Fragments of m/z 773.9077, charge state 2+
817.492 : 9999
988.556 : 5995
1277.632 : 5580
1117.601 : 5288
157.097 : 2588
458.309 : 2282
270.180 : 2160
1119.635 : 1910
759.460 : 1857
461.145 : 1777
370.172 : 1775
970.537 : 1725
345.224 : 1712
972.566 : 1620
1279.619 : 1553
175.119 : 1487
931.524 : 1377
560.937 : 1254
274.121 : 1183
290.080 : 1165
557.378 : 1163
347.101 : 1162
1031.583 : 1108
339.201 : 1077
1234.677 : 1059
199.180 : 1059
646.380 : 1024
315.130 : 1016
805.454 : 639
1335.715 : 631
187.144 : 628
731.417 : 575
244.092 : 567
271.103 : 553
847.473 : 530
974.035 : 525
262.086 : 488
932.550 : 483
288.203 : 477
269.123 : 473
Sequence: (carb)-LIC(cam)EGNPYVLGIR
Assignment confidence: 99%
Could also be: none found
Mods: carbamylation on the N-terminus and carbamidomethylation on C3
Formula: C68H111N19O20S
Theoretical neutral mass: 1545.7973 Da
Precursor mass error: +2.3 ppm
Explained intensity: 65%
Bond coverage: 10 of 12
Neutral mass: 1545.801 Da
Matched peaks: 175.119 -> y1; 288.203 -> y2; 345.224 -> y3; 458.309 -> y4; 557.378 -> y5; 817.492 -> y7; 988.556 -> y9; 1117.601 -> y10; 1277.632 -> y11; 157.097 -> b1; 270.180 -> b2; 262.086 -> int(C(cam)E-28); 269.123 -> int(GNP); 274.121 -> int(IC(cam)); 290.080 -> int(C(cam)E); 347.101 -> int(C(cam)EG); 461.145 -> int(C(cam)EGN)

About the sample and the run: Source species: Homo sapiens. Conditions of this sample: strain: NB4; material: cells; medium: RPMI-1640; method: label-free nanoLC-MS/MS, Q Exactive, Top10 HCD. Protease used: trypsin. Fragmentation technique: HCD.